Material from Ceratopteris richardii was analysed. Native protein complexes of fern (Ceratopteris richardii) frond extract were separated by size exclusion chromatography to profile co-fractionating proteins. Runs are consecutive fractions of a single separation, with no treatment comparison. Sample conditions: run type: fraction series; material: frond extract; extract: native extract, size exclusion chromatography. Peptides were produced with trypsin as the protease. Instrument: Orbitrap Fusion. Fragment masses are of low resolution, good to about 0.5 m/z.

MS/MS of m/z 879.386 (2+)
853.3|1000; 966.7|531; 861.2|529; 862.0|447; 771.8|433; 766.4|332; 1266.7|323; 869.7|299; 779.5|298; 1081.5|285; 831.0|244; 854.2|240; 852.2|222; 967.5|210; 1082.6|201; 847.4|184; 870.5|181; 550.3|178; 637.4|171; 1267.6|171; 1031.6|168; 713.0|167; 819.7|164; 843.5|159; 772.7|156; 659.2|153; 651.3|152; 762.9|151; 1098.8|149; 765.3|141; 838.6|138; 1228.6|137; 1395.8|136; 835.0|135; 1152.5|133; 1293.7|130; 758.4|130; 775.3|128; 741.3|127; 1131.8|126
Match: TNFENADLSDTLM[Oxidation]DR
P(correct): 99%
Mods: oxidation on M13 | Formula: C71H112N20O30S | Calculated monoisotopic mass: 1756.7574 Da | Share of listed intensity explained: 50%
Annotation: 853.3 (y7), 966.7 (y8), 771.8 (y13++), 766.4 (y6), 1266.7 (y11), 1081.5 (y9), 854.2 (y7 isotope), 1082.6 (y9 isotope), 870.5 (prec-H2O++), 550.3 (y4), 1267.6 (y11 isotope), 659.2 (b6-H2O), 651.3 (y5), 1395.8 (y12), 1152.5 (y10), 1293.7 (a12), 775.3 (b7-NH3)